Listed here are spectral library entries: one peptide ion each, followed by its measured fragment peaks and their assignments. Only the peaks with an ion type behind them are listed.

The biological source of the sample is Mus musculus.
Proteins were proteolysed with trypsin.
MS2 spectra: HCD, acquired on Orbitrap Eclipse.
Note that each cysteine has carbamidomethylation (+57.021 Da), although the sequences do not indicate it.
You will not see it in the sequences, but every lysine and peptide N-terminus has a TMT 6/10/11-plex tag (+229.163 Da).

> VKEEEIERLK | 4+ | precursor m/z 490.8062
112.087|4% "Imm-R-NH3",
230.170|100% "cleaved tag",
301.244|11% "a1",
323.234|12% "y3++",
329.238|13% "b1",
343.752|10% "b2++",
376.276|54% "y1",
408.273|14% "b3++",
444.297|17% "y5++",
472.794|34% "b4++",
508.819|8% "y6++",
537.316|64% "b5++",
573.340|10% "y7++",
593.858|14% "b6++",
628.435|14% "y3-NH3",
637.862|8% "y8++",
658.379|11% "b7++",
727.917|5% "b8-NH3++",
757.477|15% "y4-NH3",
1274.716|5% "y8"
Confidence: 99%

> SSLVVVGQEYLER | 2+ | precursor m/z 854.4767
136.076|9% "Imm-Y",
158.092|4% "y1-NH3",
175.119|17% "y1",
230.170|100% "cleaved tag",
287.135|2% "y2-NH3",
289.207|6% "a1",
304.162|3% "y2",
315.130|4% "int(GQE)",
317.202|10% "b1",
376.239|6% "a2",
404.234|15% "b2",
489.323|9% "a3",
517.318|21% "b3",
580.308|7% "y4",
588.392|4% "a4",
616.386|25% "b4",
715.455|19% "b5",
814.522|6% "b6",
871.543|3% "b7",
894.430|4% "y7",
993.499|5% "y8",
1092.567|8% "y9",
1128.644|2% "b9",
1191.634|4% "y10",
1304.719|3% "y11",
1391.749|4% "y12"
Confidence: 99%

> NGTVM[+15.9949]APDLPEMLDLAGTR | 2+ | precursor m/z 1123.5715
158.092|12% "y1-NH3",
175.119|32% "y1",
199.108|8% "int(PE-CO)",
201.123|7% "int(TV)",
213.087|20% "int(PD)",
227.102|25% "int(PE)",
230.170|100% "cleaved tag",
259.140|6% "y2-NH3",
316.161|8% "y3-NH3",
316.218|33% "a1",
326.171|9% "int(PDL)",
333.188|7% "y3",
344.213|34% "b1",
358.143|18% "int(PEM)",
360.159|7% "int(MLD)",
373.239|7% "a2",
387.199|6% "y4-NH3",
401.234|24% "b2",
404.225|10% "y4",
471.227|7% "int(LPEM)",
474.287|34% "a3",
484.271|8% "b3-H2O",
502.282|63% "b3",
517.309|96% "y5",
573.355|56% "a4",
583.340|8% "b4-H2O",
586.254|24% "int(PEMLD)",
601.350|43% "b4",
632.336|9% "y6",
684.387|37% "b5-CH4SO",
699.338|8% "int(PEMLDL)",
748.385|10% "b5",
755.424|21% "b6-CH4SO",
819.423|6% "b6",
876.459|14% "y8",
967.503|25% "b8-CH4SO",
1080.588|7% "b9-CH4SO",
1102.554|18% "y10",
1215.638|44% "y11",
1216.641|56% "y11 13C",
1427.714|13% "y13"
Confidence: 99%

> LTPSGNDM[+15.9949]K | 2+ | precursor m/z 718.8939
230.170|100% "cleaved tag",
315.259|16% "a1",
343.254|20% "b1",
376.276|19% "y1",
416.307|5% "a2",
426.292|2% "b2-H2O",
444.302|10% "b2",
459.313|15% "y2-CH4SO",
574.339|3% "y3-CH4SO",
686.896|6% "p-CH4SO++",
745.404|4% "y5-CH4SO",
832.436|3% "y6-CH4SO",
886.484|2% "a7",
914.478|6% "b7",
929.490|10% "y7-CH4SO",
1030.538|2% "y8-CH4SO"
Confidence: 98%

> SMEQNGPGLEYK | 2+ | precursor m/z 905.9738
136.076|4% "Imm-Y",
230.170|100% "cleaved tag",
289.207|6% "a1",
317.202|12% "b1",
376.276|17% "y1",
420.248|5% "a2",
448.242|4% "b2",
539.339|5% "y2",
549.290|5% "a3",
577.286|7% "b3",
668.380|2% "y3",
677.349|2% "a4",
705.344|4% "b4",
819.393|3% "b5",
820.392|3% "b5 13C",
876.410|3% "b6",
935.542|2% "y6"
Confidence: 99%